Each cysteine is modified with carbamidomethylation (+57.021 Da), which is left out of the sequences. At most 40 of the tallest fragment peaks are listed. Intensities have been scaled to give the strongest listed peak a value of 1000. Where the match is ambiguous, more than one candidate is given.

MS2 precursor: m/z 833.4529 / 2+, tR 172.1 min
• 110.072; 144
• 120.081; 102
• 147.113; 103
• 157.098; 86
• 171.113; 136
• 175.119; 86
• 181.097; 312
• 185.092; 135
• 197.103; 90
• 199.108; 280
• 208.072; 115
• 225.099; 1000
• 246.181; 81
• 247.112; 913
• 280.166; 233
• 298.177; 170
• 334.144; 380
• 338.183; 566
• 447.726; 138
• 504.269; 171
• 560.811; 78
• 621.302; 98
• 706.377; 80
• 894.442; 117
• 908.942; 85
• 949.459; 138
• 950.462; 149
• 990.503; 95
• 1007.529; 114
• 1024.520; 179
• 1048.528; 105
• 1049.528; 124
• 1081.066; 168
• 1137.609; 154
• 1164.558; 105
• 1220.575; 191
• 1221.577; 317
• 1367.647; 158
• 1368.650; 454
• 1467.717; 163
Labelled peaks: y2 247.112 | y3 334.144 | b8 894.442 | b9 1007.529 | b6-NH3 621.302 | b9-NH3 990.503
Proposed peptides: {"QQGPQVQQIILVSPM": "90%"}
PTMs: none
Chemical formula: C73H124N20O22S
Theoretical neutral mass: 1664.8920 Da
Mass error: -0.4 ppm
Share of listed intensity explained: 21%
Bonds covered: 4 of 14
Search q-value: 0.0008
Order not fixed by the main ion series: Q1-Q8, I10-V12, P14-M15

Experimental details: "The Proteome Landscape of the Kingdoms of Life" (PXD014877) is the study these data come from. Sample conditions: organism: Gallus gallus; fraction: high-pH fraction 7. Protease: trypsin. Fragmentation was carried out by HCD, with Q Exactive as the instrument.